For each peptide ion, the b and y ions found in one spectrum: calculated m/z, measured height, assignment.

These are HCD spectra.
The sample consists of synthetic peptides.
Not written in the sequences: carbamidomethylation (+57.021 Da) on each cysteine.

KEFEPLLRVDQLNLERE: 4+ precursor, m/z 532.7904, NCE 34
(148.06,100) y1
(258.14,9) b2
(273.65,6) y4++
(304.16,23) y2
(316.16,3) b5++
(330.67,3) y5++
(387.21,3) y6++
(405.21,10) b3
(433.20,48) y3
(451.24,2) y7++
(507.29,3) b8++
(528.29,5) b13+++
(534.26,28) b4
(546.29,68) y4
(556.83,4) b9++
(614.34,65) b10++
(631.31,12) b5
(660.33,84) y5
(678.37,92) b11++
(692.88,18) y11++
(734.91,15) b12++
(744.39,5) b6
(749.42,7) y12++
(791.93,8) b13++
(797.95,4) y13++
(1227.67,3) b10

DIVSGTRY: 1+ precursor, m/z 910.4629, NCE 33
(229.12,25) b2
(328.19,15) b3
(338.18,4) y2
(415.22,6) b4
(439.23,3) y3
(472.24,3) b5
(496.25,6) y4
(573.29,4) b6
(583.28,8) y5
(682.35,6) y6
(729.39,22) b7
(795.44,100) y7

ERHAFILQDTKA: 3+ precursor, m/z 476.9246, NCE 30
(212.11,7) b3++
(218.15,18) y2
(247.63,18) b4++
(281.65,3) y5++
(286.15,6) b2
(319.20,37) y3
(321.16,63) b5++
(338.19,9) y6++
(377.70,39) b6++
(394.73,2) y7++
(423.21,24) b3
(434.22,26) y4
(468.26,5) y8++
(494.25,49) b4
(498.27,8) b8++
(555.79,20) b9++
(562.28,42) y5
(606.31,2) b10++
(641.32,100) b5
(675.37,57) y6
(754.40,57) b6
(788.45,18) y7
(867.48,16) b7
(935.52,4) y8
(1110.57,2) b9

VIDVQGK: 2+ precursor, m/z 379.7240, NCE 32
(147.11,14) y1
(204.13,49) y2
(213.16,12) b2
(328.19,10) b3
(332.19,41) y3
(431.26,35) y4
(546.29,100) y5
(659.37,34) y6